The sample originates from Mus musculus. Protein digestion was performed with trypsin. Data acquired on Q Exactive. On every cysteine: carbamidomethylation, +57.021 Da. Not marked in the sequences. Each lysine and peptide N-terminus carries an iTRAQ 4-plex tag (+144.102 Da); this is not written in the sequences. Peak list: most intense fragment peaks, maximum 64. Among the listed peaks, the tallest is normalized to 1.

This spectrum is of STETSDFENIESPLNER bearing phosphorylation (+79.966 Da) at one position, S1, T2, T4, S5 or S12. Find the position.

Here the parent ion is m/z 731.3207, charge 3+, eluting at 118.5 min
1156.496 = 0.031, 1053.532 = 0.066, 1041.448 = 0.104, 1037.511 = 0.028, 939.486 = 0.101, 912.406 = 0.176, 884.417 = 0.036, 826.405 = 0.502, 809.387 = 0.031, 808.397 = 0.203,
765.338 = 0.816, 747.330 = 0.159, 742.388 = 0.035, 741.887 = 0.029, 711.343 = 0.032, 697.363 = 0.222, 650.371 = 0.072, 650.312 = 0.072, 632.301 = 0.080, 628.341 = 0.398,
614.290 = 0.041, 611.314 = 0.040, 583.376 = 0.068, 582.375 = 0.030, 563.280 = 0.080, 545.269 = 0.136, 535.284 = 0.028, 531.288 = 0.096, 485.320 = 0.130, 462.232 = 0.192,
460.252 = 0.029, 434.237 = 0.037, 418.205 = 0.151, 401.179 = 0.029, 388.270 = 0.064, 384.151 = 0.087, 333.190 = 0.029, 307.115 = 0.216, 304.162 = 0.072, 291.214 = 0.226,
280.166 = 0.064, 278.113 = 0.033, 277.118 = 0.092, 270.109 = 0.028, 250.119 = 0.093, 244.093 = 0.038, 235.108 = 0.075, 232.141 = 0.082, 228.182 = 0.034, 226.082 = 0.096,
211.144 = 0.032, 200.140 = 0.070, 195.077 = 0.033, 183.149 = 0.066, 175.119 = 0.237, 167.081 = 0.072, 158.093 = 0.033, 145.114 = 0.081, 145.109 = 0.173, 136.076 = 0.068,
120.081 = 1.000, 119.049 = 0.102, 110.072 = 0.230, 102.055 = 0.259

The peptide is STETSDFENIES(ph)PLNER, with the modification on S12. The modification must be on S12, not on S5, to fit b6 at 765.338, b7 at 912.406 and b8 at 1041.448. Localization to S12 is in line with b6 at 765.338, b7 at 912.406 and b8 at 1041.448; localization to T4 is not. Ion evidence (b3 at 462.232, b6 at 765.338 and b7 at 912.406) fits S12, not T2.

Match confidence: 99%
Ion assignments: 102.055 (immonium E), 120.081 (immonium F), 145.109 (cleaved tag), 158.093 (y1-17), 175.119 (y1), 183.149 (int(PL-28)), 211.144 (int(PL)), 226.082 (int(EN-18)), 232.141 (b1), 244.093 (int(EN)), 277.118 (int(FE)), 304.162 (y2), 333.190 (b2), 401.179 (y3-17), 418.205 (y3), 434.237 (a3), 462.232 (b3), 531.288 (y4), 535.284 (a4), 545.269 (b4-18), 563.280 (b4), 611.314 (y5-17), 628.341 (y5), 632.301 (b5-18), 650.312 (b5), 697.363 (y6-98), 747.330 (b6-18), 765.338 (b6), 826.405 (y7-98), 884.417 (a7), 912.406 (b7), 939.486 (y8-98), 1041.448 (b8), 1053.532 (y9-98)